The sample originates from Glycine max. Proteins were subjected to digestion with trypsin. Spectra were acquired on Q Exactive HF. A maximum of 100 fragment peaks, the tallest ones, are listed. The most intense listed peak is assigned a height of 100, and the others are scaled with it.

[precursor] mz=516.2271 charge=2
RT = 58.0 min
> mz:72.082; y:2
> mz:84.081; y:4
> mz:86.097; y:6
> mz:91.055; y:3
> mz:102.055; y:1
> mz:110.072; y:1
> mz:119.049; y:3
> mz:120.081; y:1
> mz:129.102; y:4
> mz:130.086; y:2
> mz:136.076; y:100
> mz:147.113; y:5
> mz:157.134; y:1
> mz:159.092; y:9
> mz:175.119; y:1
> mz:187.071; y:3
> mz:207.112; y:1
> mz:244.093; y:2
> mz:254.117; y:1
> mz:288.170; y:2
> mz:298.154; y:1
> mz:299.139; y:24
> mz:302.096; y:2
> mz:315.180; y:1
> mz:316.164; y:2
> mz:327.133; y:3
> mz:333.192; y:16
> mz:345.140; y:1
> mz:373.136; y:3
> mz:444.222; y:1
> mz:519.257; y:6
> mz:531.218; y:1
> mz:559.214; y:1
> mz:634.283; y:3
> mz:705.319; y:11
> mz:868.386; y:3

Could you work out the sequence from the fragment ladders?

For the precursor at m/z 516.2271 in charge state 2+, the neutral mass is 1030.440 Da.

Reading the y ions from the C-terminus, with water plus a proton (19.018) as the start:
y1 147.113: +128.095 = K
y2 333.192: +186.079 = W
y? 519.257: +186.065 = perhaps W, or A + D, or E + G (order unknown)
y? 634.283: +115.026 = D
y? 705.319: +71.036 = A
y? 868.386: +163.067 = Y
MH+ minus the last y ion: 163.06 = Y

So far the sequence reads YYAD{186.065}WK, with masses in place of the unread parts.

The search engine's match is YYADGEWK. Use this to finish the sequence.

- GE: calculated 186.064, observed 186.065
Calculated mass 1030.440 Da; observed 1030.440 Da.

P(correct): 0.99
Fragment matches: imm K-NH3 (84.08) | imm E (102.06) | y1-H2O (129.10) | y1-NH3 (130.09) | imm Y (136.08) | y1 (147.11) | imm W (159.09) | internal AD (187.07) | internal ADG (244.09) | a2 (299.14) | internal DGE (302.10) | y2-H2O (315.18) | y2-NH3 (316.16) | b2 (327.13) | y2 (333.19) | internal ADGE (373.14) | y3-H2O (444.22) | y4 (519.26) | y5 (634.28) | y6 (705.32) | y7 (868.39)